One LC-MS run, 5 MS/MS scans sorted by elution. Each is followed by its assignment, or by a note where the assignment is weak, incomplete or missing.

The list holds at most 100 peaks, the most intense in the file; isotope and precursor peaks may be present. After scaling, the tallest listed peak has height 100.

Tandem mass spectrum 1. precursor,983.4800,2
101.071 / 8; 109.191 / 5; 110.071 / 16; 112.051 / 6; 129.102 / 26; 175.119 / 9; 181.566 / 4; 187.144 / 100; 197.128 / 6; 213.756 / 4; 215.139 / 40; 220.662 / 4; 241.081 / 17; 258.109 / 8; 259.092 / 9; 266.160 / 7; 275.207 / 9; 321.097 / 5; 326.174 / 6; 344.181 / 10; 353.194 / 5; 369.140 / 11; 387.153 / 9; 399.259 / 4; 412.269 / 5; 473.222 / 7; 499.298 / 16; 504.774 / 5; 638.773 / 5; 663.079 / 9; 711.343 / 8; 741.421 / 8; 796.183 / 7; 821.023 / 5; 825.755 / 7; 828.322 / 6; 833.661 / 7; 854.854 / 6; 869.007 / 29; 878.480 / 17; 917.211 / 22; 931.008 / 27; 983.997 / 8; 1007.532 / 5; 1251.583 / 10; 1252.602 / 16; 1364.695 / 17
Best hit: TIEEQLDEEHLESHKK at M+1
How sure: probable
Explained intensity: 64%
Source protein: PALM2-AKAP2 fusion protein (PALM2AKAP2, Q9Y2D5)
Peaks accounted for:
imm Q	101.071
imm H	110.071
y1-H2O	129.102
a2	187.144
b2-H2O	197.128
b2	215.139
internal EE-H2O	241.081
internal EQ	258.109
internal EE	259.092
internal HK	266.160
y2	275.207
b3-H2O	326.174
b3	344.181
internal SHK	353.194
internal EEQ-H2O	369.140
internal EEQ	387.153
y3	412.269
b4	473.222
y4	499.298
y6	741.421
y7	878.480
y8	1007.532
y10	1251.583
y11	1364.695

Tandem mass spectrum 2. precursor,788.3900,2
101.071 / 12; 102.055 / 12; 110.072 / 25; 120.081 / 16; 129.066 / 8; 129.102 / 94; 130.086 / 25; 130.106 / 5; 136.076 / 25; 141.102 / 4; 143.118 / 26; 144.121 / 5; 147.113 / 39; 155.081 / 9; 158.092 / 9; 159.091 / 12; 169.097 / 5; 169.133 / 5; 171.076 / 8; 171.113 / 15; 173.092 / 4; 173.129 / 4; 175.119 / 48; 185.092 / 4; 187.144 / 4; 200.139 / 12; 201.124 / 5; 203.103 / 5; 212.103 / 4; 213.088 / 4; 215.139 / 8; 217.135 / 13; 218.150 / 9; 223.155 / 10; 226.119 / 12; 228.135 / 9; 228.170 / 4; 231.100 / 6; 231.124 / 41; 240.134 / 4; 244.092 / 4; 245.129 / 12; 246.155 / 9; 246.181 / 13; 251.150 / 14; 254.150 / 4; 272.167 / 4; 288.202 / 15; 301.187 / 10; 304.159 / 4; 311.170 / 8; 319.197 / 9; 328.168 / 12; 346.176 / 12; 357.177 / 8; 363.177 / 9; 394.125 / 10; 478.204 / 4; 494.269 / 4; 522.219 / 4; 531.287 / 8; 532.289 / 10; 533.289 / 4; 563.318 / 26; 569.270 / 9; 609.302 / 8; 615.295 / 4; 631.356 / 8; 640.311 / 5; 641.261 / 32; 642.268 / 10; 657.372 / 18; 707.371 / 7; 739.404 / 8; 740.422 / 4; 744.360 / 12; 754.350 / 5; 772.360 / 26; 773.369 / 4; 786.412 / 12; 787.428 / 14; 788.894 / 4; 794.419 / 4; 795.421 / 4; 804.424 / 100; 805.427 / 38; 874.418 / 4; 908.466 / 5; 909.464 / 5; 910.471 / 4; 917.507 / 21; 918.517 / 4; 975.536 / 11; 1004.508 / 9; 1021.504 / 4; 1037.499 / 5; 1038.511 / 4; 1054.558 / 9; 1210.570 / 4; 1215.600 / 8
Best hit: YN[+0.9840]DKHIPGSPFTAK
How sure: probable
Error: -4.7 ppm
Explained intensity: 50%
Source protein: Filamin-B (FLNB, O75369)
Peaks accounted for:
imm H	110.072
imm F	120.081
y1-H2O	129.102
y1-NH3	130.086
y1-H2O 13C	130.106
imm Y	136.076
y1	147.113
y2-H2O	200.139
y2-NH3	201.124
y2	218.150
y3-H2O	301.187
y3	319.197
internal PFT-H2O	328.168
internal PFT	346.176
b3	394.125
internal DKHI	494.269
b4	522.219
y5	563.318
b5-H2O	641.261
b5-H2O 13C	642.268
y7	707.371
b6-H2O	754.350
b6	772.360
b6 13C	773.369
y8-H2O	786.412
y8	804.424
y8 13C	805.427
y9	917.507
y9 13C	918.517
y10	1054.558

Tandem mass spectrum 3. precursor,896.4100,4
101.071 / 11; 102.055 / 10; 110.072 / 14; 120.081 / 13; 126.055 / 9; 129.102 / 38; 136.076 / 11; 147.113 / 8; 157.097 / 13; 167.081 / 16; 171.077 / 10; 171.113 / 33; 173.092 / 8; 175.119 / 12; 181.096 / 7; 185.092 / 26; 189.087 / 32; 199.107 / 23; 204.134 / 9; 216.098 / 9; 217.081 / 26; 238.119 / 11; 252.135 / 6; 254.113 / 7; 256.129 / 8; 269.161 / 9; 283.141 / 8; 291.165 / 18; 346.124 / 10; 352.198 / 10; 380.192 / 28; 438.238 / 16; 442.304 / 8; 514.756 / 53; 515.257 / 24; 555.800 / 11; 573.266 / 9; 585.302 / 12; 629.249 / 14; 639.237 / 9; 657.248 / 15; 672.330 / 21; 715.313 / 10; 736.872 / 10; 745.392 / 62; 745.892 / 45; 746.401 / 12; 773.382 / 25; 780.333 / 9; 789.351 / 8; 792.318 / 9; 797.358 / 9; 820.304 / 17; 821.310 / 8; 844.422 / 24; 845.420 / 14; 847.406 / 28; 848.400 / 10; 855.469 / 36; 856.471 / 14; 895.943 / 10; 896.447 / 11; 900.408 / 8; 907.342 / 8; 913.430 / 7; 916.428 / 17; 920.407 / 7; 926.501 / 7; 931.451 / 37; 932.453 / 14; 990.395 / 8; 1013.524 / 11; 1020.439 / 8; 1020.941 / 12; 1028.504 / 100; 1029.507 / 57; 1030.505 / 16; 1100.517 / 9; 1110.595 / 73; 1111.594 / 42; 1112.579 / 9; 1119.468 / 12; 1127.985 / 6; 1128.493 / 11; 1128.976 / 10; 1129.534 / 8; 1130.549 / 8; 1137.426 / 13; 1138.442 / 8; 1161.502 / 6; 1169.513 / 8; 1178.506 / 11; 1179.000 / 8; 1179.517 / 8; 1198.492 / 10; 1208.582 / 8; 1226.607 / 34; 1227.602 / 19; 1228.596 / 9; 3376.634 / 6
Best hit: SEESSHYSTEKESEKTAESQTPTPSATSFFSGK at M+1
How sure: probable
Explained intensity: 61%
Source protein: Double-stranded RNA-specific adenosine deaminase (ADAR, P55265)
Peaks accounted for:
imm Q	101.071
imm E	102.055
imm H	110.072
imm F	120.081
y1-H2O	129.102
imm Y	136.076
y1	147.113
internal PS-CO	157.097
internal PS-H2O	167.081
internal TP-CO	171.113
internal TA	173.092
internal TP-H2O	181.096
internal PS	185.092
a2	189.087
internal TP	199.107
y2	204.134
internal SQ	216.098
b2	217.081
internal PSA-H2O	238.119
internal PSA	256.129
y3	291.165
b3	346.124
y4	438.238
y10^2	514.756
y10^2 13C	515.257
y5	585.302
a6	629.249
b6-H2O	639.237
b6	657.248
y6	672.330
y7	773.382
a7	792.318
b7	820.304
b7 13C	821.310
y8	844.422
y8 13C	845.420
b8	907.342
y9-H2O	913.430
b16^2	920.407
y9	931.451
y9 13C	932.453
b18^2	1020.439
b18^2 13C	1020.941
y10	1028.504
y10 13C	1029.507
y10 13C2	1030.505
b20-NH3^2	1119.468
b20^2	1127.985
b20^2 13C	1128.493
b10	1137.426
b21-H2O^2	1169.513
b21^2	1178.506
b21^2 13C	1179.000
y12-H2O	1208.582
y12	1226.607
y12 13C	1227.602
y12 13C2	1228.596

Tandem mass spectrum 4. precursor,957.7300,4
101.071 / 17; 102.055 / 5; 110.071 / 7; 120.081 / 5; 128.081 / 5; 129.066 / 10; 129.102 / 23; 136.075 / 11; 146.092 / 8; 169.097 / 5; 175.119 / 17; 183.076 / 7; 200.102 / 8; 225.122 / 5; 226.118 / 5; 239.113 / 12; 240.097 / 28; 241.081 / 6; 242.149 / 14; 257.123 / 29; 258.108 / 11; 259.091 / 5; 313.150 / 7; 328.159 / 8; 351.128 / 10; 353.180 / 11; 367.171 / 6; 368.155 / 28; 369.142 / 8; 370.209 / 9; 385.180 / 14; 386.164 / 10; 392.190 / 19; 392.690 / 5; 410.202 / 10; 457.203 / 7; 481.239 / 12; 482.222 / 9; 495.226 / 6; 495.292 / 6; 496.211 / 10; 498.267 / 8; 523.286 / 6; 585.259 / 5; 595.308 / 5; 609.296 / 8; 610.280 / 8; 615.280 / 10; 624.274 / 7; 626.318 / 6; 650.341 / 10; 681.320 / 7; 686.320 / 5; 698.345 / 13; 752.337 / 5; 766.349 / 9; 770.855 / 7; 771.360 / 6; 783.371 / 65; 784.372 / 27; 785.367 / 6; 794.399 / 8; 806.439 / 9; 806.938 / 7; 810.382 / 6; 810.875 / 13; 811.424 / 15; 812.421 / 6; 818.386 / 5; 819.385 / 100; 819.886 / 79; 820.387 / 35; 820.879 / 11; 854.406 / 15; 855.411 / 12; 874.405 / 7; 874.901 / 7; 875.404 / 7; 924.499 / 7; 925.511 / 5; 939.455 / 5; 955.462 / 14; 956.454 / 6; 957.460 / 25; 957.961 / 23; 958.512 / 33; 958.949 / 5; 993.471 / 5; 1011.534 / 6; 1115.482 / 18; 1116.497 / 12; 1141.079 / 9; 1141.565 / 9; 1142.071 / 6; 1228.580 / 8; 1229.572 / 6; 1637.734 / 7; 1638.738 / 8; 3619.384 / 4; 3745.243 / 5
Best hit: AQQEQLLLQKQ[+0.9840]LQQQQQQPPSQLC[+57.0215]TAPASSHER
How sure: outside chance
Not ruled out: AQQEQLLLQKQLQ[+0.9840]QQQQQPPSQLC[+57.0215]TAPASSHER (outside chance); AQQEQLLLQKQLQQQQQ[+0.9840]QPPSQLC[+57.0215]TAPASSHER (outside chance); AQQEQLLLQKQLQQ[+0.9840]QQQQPPSQLC[+57.0215]TAPASSHER (outside chance)
Localization is not certain.
Peaks accounted for (top candidate):
imm Q	101.071
imm E	102.055
imm H	110.071
internal AP	169.097
y1	175.119
b2-NH3	183.076
b2	200.102
internal QP	226.118
internal QE-H2O	240.097
internal QL	242.149
internal QQ	257.123
internal QE	258.108
internal PSQ	313.150
b3	328.159
internal QQE-H2O	368.155
internal LQQ	370.209
internal QQQ	385.180
internal QQE	386.164
y7^2	392.190
y7^2 13C	392.690
y11^3	410.202
b4	457.203
internal LQQQ	498.267
internal PPSQL	523.286
b5	585.259
y5	615.280
b6-NH3	681.320
y6	686.320
b6	698.345
y7-NH3	766.349
y14^2	770.855
y14^2 13C	771.360
y7	783.371
y7 13C	784.372
b7-NH3	794.399
y15-H2O^2	810.382
y15-NH3^2	810.875
b7	811.424
b7 13C	812.421
y15^2	819.385
y15^2 13C	819.886
y15^2 13C2	820.387
y8	854.406
y8 13C	855.411
y16-H2O^2	874.405
y16-H2O^2 13C	874.901
y16-H2O^2 13C2	875.404
b8	924.499
y9	955.462
y10	1115.482
y11	1228.580
y15	1637.734
y15 13C	1638.738

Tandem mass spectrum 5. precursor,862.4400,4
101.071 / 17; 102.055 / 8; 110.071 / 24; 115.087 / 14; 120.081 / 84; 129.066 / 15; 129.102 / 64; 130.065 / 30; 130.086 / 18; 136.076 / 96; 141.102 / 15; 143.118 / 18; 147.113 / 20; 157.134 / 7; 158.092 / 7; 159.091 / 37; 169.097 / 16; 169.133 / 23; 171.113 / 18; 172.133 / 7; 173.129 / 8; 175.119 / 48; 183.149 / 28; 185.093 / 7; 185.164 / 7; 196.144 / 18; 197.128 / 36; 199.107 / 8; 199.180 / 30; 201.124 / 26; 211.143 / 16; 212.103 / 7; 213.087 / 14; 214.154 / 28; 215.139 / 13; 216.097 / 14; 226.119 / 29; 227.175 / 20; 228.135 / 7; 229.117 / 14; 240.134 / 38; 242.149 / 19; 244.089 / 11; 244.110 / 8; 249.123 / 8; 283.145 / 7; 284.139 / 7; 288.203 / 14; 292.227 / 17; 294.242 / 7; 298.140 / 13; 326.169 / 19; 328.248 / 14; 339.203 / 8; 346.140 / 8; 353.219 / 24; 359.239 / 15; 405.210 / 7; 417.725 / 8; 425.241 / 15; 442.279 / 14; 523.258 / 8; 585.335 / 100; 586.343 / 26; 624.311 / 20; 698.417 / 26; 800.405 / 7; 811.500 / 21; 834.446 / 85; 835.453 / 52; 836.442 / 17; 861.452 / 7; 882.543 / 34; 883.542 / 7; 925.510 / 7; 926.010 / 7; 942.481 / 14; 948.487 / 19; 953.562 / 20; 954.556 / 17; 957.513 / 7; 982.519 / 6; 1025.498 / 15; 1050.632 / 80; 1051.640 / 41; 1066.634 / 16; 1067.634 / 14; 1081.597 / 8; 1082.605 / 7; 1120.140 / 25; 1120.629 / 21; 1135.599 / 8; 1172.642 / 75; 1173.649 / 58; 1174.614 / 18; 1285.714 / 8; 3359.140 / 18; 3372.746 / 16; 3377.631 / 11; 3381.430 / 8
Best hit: QLYYAM[+15.9949]EHLGTSFKDPDPWTPAALIPEALR
How sure: probable
Error: +8.5 ppm
Explained intensity: 40%
Source protein: Prolyl 3-hydroxylase 3 (P3H3, Q8IVL6)
Peaks accounted for:
a1	101.071
imm E	102.055
imm H	110.071
imm F	120.081
imm Y	136.076
y1-NH3	158.092
imm W	159.091
y1	175.119
a2	214.154
internal PAA	240.134
b2	242.149
y2	288.203
internal PEA	298.140
internal PAAL	353.219
y3	359.239
b3	405.210
y5	585.335
y5 13C	586.343
internal PWTPAA	624.311
y6	698.417
y7	811.500
y8	882.543
y8 13C	883.542
y9	953.562
y10	1050.632
y10 13C	1051.640

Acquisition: The sample derives from Homo sapiens. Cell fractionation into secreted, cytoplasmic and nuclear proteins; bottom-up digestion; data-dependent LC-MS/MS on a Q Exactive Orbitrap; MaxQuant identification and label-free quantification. Cleaved with trypsin. The data were collected using HCD fragmentation.